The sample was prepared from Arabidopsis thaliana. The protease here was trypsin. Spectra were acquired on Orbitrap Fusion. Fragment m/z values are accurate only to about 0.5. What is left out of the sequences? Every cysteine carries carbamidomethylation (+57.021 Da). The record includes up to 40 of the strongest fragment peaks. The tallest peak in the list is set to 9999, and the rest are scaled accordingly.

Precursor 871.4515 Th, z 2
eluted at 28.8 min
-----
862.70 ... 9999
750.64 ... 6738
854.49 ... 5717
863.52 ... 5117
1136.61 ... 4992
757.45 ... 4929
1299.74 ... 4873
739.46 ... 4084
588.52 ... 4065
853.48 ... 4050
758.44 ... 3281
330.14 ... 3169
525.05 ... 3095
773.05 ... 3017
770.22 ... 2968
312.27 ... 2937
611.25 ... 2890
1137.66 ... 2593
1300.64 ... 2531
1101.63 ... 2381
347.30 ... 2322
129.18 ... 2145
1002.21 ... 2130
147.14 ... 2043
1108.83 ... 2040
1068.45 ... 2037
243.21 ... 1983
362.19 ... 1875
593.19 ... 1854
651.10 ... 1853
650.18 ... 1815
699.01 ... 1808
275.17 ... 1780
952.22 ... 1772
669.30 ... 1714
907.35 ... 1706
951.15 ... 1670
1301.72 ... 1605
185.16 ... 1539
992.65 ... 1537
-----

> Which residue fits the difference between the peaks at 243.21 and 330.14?
For a gap of 86.93, the match is serine (S), with residue mass 87.03.

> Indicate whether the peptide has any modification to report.
No.

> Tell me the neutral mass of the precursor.
Evaluating 2 × (m/z − 1.00728) gives 1740.888 Da.

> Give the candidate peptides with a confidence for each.
LESIYGSFEKPSEKK
Certainty: near certain, 98%
Other possibilities: -

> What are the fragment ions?
y(1): 147.14
y(2): 275.17
y(5): 588.52
y(8): 992.65
y(10): 1136.61
y(11): 1299.74
b(2): 243.21
b(3): 330.14
y(1)-18: 129.18
b(3)-18: 312.27
y(13)^2 or b(7): 750.64
precursor-18^2: 862.70
y(11) iso1: 1300.64